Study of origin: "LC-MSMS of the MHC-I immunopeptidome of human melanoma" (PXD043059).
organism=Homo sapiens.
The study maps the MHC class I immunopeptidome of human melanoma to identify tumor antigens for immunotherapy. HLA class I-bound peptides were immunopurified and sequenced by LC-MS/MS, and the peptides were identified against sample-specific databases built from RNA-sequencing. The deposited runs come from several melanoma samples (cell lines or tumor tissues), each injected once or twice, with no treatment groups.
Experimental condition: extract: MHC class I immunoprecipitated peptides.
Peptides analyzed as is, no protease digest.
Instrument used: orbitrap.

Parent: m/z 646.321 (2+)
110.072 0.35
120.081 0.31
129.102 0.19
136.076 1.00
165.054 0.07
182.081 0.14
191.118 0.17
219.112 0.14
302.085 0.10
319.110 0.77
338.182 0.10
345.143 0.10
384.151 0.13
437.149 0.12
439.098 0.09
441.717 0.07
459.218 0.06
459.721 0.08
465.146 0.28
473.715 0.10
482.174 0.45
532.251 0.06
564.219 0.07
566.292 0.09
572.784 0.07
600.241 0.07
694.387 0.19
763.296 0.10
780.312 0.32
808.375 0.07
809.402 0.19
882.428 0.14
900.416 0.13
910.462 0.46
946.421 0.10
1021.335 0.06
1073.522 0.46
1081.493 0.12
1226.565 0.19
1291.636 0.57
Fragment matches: 182.081: y1 +Y, 338.182: y2 +R, 566.292: y4 +ID, 694.387: y5 +K, 910.462: y7 +TD, 1073.522: y8 +Y, 572.784: y9++ +A, 219.112: b2 +FA, 191.118: a2, 1291.636: precursor, 120.081: immonium F, 136.076: immonium Y
Possible sequences:
1. FAYTDKIDRY	high
PTMs: none
Formula: C60H86N14O18
Monoisotopic mass: 1290.6245 Da
Cleavages seen: 7 of 9
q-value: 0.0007
From protein: Tetraspanin-4 (TSPAN4, O14817)
Protein positions: 105-114
Measured neutral mass: 1290.627 Da